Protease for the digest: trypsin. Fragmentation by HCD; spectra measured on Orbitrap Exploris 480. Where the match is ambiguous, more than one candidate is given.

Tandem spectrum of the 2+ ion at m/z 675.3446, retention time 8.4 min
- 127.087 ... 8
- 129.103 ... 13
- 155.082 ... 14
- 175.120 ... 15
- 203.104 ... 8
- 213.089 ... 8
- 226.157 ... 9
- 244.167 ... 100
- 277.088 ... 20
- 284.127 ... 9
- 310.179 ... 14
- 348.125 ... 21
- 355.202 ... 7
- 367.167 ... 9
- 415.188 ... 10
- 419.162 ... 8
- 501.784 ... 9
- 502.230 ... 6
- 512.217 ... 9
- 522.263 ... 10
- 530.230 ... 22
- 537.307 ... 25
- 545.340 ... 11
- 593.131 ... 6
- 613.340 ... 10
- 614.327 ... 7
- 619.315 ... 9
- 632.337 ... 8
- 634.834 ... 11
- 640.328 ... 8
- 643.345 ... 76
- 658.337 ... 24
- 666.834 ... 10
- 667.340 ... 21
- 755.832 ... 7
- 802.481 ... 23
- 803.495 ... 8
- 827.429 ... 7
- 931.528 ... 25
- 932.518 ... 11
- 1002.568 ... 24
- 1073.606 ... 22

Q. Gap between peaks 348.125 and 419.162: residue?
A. The spacing of 71.037 matches alanine (A), whose residue mass is 71.037.

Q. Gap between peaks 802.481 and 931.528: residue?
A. A difference of 129.047 is observed; it matches glutamate (E), residue mass 129.043.

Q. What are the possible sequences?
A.
1. M(+15.99)EAAEKEAVLSR [99%]

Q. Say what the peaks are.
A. 175.120: y1; 213.089: b2-CH4SO; 277.088: b2; 284.127: b3-CH4SO; 348.125: b3; 419.162: b4; 501.784: y9^2; 537.307: y10^2; 545.340: y5; 643.345: precursor-CH4SO^2; 666.834: precursor-NH3^2; 802.481: y7; 931.528: y8; 1002.568: y9; 1073.606: y10

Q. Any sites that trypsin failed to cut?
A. The count is 1, after K6.

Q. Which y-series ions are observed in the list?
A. y1, y5, y7, y8, y9 and y10.